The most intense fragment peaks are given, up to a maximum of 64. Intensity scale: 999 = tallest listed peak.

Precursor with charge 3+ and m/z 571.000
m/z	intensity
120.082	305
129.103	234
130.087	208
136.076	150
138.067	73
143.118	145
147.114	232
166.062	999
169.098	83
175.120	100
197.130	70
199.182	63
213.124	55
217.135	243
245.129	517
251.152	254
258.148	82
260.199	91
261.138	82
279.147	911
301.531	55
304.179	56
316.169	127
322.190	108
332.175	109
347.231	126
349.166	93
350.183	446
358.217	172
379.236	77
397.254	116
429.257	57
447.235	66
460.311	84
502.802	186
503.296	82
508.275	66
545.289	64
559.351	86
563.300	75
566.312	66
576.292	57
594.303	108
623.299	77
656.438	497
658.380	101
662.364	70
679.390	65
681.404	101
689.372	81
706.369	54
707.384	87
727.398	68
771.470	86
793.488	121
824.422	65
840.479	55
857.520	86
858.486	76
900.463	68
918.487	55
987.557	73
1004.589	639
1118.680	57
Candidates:
1) [+27.9949]-HLAPFLPNHPVISLK	probable
Chemical formula: C82H127N21O19; Calculated monoisotopic mass: 1709.9617 Da; Bonds covered: 12 of 14; Source protein: Glycine dehydrogenase (decarboxylating), mitochondrial (GLDC, P23378); Position in protein: 775-789; Order not fixed by the main ion series: P7-N8, P10-V11
Marked peaks: imm(F) 120.082, y1-H2O 129.103, y1-NH3 130.087, a1 138.067, y1 147.114, b1 166.062, internal AP 169.098, internal PV 197.130, internal PF-CO 217.135, internal PF 245.129, a2 251.152, y2 260.199, b2-H2O 261.138, b2 279.147, internal APF 316.169, a3 322.190, b3-H2O 332.175, y3 347.231, internal PNH 349.166, b3 350.183, internal PFL 358.217, y7^2+ 397.254, b4 447.235, y4 460.311, y9^2+ 502.802, internal PNHPV 545.289, y10^2+ 559.351, a5 566.312, b5-H2O 576.292, b5 594.303, y6 656.438, y12^2+ 681.404, b6-H2O 689.372, internal PFLPNH 706.369, b6 707.384, y7 793.488, b8-H2O 900.463, b8 918.487, y9-NH3 987.557, y9 1004.589

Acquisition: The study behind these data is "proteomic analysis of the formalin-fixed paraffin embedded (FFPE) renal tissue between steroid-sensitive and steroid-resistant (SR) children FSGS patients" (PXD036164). The sample under study is from Homo sapiens. Experimental condition: material: kidney biopsy, formalin-fixed paraffin-embedded; clinical group: focal segmental glomerulosclerosis (children). The enzyme used for digestion was trypsin. Precursors were fragmented using HCD; instrument: Q Exactive HF.